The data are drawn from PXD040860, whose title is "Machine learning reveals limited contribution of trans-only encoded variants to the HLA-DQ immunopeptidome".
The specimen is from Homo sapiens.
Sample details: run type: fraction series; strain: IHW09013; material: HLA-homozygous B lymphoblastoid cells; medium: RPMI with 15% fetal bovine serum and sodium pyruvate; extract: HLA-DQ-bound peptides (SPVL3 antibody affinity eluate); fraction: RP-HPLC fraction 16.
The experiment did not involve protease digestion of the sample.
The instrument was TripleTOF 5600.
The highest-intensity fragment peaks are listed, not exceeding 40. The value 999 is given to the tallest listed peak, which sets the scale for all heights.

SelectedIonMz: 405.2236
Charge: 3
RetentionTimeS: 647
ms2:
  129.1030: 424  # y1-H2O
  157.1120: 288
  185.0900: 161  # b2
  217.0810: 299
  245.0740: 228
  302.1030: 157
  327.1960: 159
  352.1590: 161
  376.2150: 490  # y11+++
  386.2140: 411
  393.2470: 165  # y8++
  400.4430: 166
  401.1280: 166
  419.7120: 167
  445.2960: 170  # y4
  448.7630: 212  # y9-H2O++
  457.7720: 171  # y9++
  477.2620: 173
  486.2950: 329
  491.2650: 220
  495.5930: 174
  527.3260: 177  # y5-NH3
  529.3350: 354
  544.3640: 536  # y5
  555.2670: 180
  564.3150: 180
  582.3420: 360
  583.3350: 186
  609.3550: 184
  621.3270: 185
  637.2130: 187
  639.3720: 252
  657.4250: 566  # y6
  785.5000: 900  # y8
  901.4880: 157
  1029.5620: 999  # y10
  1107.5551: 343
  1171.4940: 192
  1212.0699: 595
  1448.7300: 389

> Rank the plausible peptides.
SPDEGALVRAAK, probability 0.99